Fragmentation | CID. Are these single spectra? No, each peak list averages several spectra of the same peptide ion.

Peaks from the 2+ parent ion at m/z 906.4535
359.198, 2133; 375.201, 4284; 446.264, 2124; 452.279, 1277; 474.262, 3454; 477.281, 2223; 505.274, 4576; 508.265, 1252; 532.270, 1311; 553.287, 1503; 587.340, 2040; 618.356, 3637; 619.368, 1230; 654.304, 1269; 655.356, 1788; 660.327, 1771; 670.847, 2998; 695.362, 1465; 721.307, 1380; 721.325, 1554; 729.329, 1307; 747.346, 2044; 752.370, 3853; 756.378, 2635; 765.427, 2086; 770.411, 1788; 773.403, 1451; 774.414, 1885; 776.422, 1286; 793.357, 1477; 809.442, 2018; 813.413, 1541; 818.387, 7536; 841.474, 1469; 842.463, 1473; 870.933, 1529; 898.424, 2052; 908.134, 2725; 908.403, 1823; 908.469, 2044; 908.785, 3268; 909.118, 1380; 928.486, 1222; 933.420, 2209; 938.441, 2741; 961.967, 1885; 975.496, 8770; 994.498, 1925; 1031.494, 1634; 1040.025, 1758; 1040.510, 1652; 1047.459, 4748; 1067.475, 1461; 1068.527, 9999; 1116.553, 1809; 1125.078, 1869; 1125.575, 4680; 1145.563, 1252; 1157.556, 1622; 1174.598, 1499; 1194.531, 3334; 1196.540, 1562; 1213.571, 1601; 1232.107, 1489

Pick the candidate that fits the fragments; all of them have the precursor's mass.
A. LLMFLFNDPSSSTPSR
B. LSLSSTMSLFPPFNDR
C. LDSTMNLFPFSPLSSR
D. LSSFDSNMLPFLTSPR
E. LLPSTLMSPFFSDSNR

Pick A, LLMFLFNDPSSSTPSR.

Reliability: high
Explained peaks:
y3 359.198
y7 721.325
y8 818.387
y9 933.420
y10 1047.459
y11 1194.531
y12²⁺ 654.304
y14²⁺ 793.357
b4 505.274
b5 618.356
b6 765.427
b8 994.498
a4 477.281
internal LFN 375.201
b5+i 619.368